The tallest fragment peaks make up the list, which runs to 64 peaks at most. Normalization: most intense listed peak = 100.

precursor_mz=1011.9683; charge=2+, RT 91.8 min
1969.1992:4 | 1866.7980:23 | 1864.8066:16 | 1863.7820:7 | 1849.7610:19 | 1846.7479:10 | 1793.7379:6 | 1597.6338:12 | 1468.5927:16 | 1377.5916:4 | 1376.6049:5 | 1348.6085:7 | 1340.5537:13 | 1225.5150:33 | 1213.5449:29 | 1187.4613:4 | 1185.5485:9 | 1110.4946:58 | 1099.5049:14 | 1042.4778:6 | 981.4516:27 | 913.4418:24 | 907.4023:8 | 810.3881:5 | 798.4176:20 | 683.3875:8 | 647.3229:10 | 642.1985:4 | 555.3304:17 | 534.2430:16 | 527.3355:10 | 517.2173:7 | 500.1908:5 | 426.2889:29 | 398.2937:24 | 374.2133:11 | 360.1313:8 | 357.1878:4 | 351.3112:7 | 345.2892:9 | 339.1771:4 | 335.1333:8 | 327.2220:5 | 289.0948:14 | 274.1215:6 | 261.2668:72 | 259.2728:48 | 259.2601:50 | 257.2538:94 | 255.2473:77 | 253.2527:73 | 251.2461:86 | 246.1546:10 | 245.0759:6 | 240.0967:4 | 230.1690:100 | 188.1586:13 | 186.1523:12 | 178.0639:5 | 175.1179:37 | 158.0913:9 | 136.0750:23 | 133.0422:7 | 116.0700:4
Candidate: (tmt)-PVEQDDEGNYIC(cam)QAR
Conf.: 99%
Not ruled out: none
Modifications: a TMT 6/10/11-plex tag on the N-terminus and carbamidomethylation on C12 | Molecular formula: C81[13C]4H132N23[15N]O31S | Calculated monoisotopic mass: 2021.9316 Da | Protein match: Hemicentin (MGAL_10B047027, A0A8B6FU41) | Precursor neutral mass: 2021.922 Da | Termini: one end was not made by the enzyme
Fragment assignments: 175.12 [y1], 246.15 [y2], 374.21 [y3], 534.24 [y4], 647.32 [y5], 810.39 [y6], 981.45 [y8], 1110.49 [y9], 1225.52 [y10], 1340.55 [y11], 1468.59 [y12], 1597.63 [y13], 327.22 [b1], 426.29 [b2], 555.33 [b3], 683.39 [b4], 798.42 [b5], 913.44 [b6], 1042.48 [b7], 1099.50 [b8], 1213.54 [b9], 1376.60 [b10], 158.09 [y1-NH3], 357.19 [y3-NH3], 517.22 [y4-NH3], 907.40 [y7-NH3], 398.29 [a2], 527.34 [a3], 1185.55 [a9], 1348.61 [a10], 335.13 [internal-GNY], 360.13 [internal-C(cam)QA], 133.04 [imm. C(cam)], 136.08 [imm. Y], 230.17 [tag ion]

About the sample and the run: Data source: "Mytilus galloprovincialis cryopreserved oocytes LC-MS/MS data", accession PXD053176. Species: Mytilus galloprovincialis. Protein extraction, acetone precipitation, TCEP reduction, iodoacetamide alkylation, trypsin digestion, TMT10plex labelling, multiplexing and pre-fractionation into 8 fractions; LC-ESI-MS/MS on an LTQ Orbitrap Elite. The sample: material: oocytes; multiplexed conditions: seawater control, DMSO 1.5 M, ethylene glycol 1.5 M, each cryoprotectant with flash freezing or monitored slow freezing; fraction: 1. Protease used: trypsin. Note that the instrument was LTQ Orbitrap Elite.